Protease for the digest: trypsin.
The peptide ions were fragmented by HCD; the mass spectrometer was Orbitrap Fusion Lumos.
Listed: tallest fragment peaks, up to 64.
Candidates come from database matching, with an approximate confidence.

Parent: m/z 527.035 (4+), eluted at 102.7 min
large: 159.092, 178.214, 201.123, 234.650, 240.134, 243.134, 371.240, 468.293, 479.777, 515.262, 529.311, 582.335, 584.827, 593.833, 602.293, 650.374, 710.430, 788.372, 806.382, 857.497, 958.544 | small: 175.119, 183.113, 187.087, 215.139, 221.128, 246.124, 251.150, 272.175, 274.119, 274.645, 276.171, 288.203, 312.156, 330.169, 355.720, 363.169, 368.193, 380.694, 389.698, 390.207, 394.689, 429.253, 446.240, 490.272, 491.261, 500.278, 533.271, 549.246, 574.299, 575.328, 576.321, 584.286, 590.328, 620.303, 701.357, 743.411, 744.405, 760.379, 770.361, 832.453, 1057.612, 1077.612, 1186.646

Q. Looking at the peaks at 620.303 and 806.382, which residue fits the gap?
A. gap=186.079; residue=tryptophan (W); residue mass=186.079

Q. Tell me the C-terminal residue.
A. That is arginine (R).

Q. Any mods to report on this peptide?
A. The answer is no.

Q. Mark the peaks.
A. 175.119 [y1 +R], 371.240 [y3 +PV], 468.293 [y4 +P], 234.650 [y4++], 582.335 [y5 +N], 710.430 [y6 +K], 355.720 [y6++], 857.497 [y7 +F], 429.253 [y7++], 958.544 [y8 +T], 479.777 [y8++], 1057.612 [y9 +V], 529.311 [y9++], 593.833 [y10++ +E], 650.374 [y11++ +I], 743.411 [y12++ +W], 533.271 [b5], 620.303 [b6 +S], 806.382 [b7 +W], 584.827 [y10-H2O++], 240.134 [b2-H2O], 312.156 [b3-NH3], 368.193 [b4-H2O], 515.262 [b5-H2O], 602.293 [b6-H2O], 788.372 [b7-H2O], 394.689 [b7-H2O++], 183.113 [int VT-H2O], 201.123 [int VT], 215.139 [int IE-CO], 243.134 [int IE], 246.124 [int SW-CO], 274.119 [int SW], 276.171 [int FK], 363.169 [int AGFS], 491.261 [int TFKN], 159.092 [Imm-W]

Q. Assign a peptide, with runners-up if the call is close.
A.
#1 EKAGFSWIEVTFKNPPVR (prob. 0.99)

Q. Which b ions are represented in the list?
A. b5, b6 and b7.

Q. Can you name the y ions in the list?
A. y1, y3, y4, y5, y6, y7, y8, y9, y10, y11 and y12.